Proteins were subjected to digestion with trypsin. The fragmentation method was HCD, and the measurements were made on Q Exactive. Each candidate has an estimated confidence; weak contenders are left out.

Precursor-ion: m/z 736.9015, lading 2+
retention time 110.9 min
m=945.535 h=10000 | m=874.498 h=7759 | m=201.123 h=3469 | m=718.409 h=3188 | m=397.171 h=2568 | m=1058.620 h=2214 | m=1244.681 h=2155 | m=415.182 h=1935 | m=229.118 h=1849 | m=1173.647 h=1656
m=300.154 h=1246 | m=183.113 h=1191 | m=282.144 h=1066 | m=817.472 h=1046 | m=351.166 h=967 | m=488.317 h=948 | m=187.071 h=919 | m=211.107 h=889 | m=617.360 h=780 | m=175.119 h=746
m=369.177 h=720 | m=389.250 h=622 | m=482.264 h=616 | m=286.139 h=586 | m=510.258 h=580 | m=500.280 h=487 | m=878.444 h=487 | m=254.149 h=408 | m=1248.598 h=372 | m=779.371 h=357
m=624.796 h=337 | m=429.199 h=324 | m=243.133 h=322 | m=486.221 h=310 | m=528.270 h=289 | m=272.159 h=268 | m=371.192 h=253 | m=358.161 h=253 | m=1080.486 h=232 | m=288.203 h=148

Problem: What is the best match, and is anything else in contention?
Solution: EVADIAGVTEVTIR (prob. 99%)

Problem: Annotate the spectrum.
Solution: 175.119 -> y1; 187.071 -> internal-AD; 201.123 -> a2; 211.107 -> b2-H2O; 229.118 -> b2; 272.159 -> a3; 282.144 -> b3-H2O; 286.139 -> internal-VAD; 288.203 -> y2; 300.154 -> b3; 371.192 -> internal-ADIA; 389.250 -> y3; 397.171 -> b4-H2O; 415.182 -> b4; 488.317 -> y4; 510.258 -> b5-H2O; 528.270 -> b5; 617.360 -> y5; 718.409 -> y6; 817.472 -> y7; 874.498 -> y8; 945.535 -> y9; 1058.620 -> y10; 1173.647 -> y11; 1244.681 -> y12